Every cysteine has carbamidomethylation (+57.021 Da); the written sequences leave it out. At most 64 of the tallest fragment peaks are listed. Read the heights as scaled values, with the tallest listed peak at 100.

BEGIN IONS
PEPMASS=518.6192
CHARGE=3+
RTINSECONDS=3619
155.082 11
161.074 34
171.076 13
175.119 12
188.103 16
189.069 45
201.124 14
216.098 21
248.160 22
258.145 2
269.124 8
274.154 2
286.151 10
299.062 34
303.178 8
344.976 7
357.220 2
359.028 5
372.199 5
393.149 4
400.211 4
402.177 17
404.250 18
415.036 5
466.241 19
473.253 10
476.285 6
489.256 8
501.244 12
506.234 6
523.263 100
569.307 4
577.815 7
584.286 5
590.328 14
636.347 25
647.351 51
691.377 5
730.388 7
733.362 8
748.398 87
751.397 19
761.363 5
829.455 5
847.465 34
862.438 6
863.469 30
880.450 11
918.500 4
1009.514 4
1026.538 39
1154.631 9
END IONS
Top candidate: NTAIKYINIGYQR - 0.99
Modifications: none
Elemental formula: C70H112N20O20
Calculated monoisotopic mass: 1552.8362 Da
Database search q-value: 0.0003
Neutral mass: 1552.836 Da
Residues whose order the peaks leave open: N1-T2, A3-I4, I7-N8
Fragment matches:
y1+: 175.12
a2+: 188.10
b2+: 216.10
b3-H2O+: 269.12
y2-NH3+: 286.15
y2+: 303.18
y3+: 466.24
internal AIKY: 476.29
y4-NH3+: 506.23
y4+: 523.26
y9-NH3++: 569.31
y9++: 577.82
y5+: 636.35
b6+: 691.38
y6-NH3+: 733.36
y7+: 863.47
b8+: 918.50
y8-NH3+: 1009.51
y8+: 1026.54
y9+: 1154.63

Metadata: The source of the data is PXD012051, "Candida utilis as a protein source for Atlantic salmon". The sample under study is from Salmo salar. Experimental condition: material: blood plasma. Enzyme: trypsin. Acquired on Q Exactive.